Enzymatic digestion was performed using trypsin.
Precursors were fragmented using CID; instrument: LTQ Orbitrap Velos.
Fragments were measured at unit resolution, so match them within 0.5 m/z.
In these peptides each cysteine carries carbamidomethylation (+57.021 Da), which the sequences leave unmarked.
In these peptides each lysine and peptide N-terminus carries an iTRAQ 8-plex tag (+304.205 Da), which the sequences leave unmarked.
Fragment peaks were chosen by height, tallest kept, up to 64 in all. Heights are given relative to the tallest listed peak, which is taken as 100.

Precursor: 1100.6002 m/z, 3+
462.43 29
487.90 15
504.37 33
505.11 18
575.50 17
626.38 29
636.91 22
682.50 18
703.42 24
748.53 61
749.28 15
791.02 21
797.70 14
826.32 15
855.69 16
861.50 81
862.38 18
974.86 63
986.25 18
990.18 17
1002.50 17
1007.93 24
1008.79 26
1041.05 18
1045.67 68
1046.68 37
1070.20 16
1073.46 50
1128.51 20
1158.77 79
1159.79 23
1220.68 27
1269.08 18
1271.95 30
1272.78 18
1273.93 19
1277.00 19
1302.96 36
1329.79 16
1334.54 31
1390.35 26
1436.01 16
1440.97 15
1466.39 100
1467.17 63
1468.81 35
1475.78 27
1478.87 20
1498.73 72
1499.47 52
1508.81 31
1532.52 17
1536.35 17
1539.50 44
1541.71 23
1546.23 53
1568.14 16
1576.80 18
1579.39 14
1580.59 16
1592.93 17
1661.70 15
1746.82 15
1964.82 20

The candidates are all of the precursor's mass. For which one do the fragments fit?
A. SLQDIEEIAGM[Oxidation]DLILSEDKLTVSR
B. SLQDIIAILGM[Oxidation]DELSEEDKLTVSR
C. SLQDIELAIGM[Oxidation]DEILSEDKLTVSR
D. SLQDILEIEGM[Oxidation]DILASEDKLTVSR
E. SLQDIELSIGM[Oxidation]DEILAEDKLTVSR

SLQDIIAILGM[Oxidation]DELSEEDKLTVSR (B).

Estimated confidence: 99%
Assignments:
b5: 861.50
b8: 1158.77
b7: 1045.67
b6: 974.86
b4: 748.53
b7 iso1: 1046.68
y6++: 504.37
y21++: 1334.54
b9: 1271.95
y8++: 626.38
y4: 462.43
b11: 1475.78
y6: 1007.93
b8 iso1: 1159.79
y11++: 791.02
y17++: 1128.51
y20++: 1277.00
b9 iso1: 1272.78
b5 iso1: 862.38
y5: 575.50
y12++: 855.69
b6++: 487.90